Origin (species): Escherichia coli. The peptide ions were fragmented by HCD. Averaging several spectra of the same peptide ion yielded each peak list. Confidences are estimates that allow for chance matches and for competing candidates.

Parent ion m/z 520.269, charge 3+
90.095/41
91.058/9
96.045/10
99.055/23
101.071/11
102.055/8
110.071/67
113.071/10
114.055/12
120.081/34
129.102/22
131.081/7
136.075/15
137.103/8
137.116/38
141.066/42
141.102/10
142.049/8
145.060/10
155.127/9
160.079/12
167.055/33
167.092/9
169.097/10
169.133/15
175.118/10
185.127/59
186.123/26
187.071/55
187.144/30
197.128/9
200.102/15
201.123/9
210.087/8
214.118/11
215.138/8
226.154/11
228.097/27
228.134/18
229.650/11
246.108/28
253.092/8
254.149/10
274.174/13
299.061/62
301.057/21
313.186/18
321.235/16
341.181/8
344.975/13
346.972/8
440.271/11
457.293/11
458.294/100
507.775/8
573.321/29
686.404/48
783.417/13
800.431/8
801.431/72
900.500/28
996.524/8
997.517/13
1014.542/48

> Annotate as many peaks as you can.
- immonium H, 110.071
- SG internal, 145.060
- y1, 185.127
- NV-CO internal, 186.123
- b2, 187.071
- TI-CO internal, 187.144
- TI-H2O internal, 197.128
- NV internal, 214.118
- TI internal, 215.138
- IN internal, 228.134
- y3(2+), 229.650
- a3, 246.108
- DH internal, 253.092
- HK(+8) internal, 274.174
- y2, 321.235
- y3, 458.294
- y8(2+), 507.775
- y4, 573.321
- y5, 686.404
- y6-H2O, 783.417
- y6, 801.431
- y7, 900.500
- y8-H2O, 996.524
- y8-NH3, 997.517
- y8, 1014.542

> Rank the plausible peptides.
{"DASGTINVDIDHK(+8)R(+10)": 0.99}

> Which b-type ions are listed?
b2.

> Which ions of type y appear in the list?
y1, y2, y3, y4, y5, y6, y7 and y8.

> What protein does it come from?
Protein YgiW (ygiW, P0ADU5), residues 80 to 93.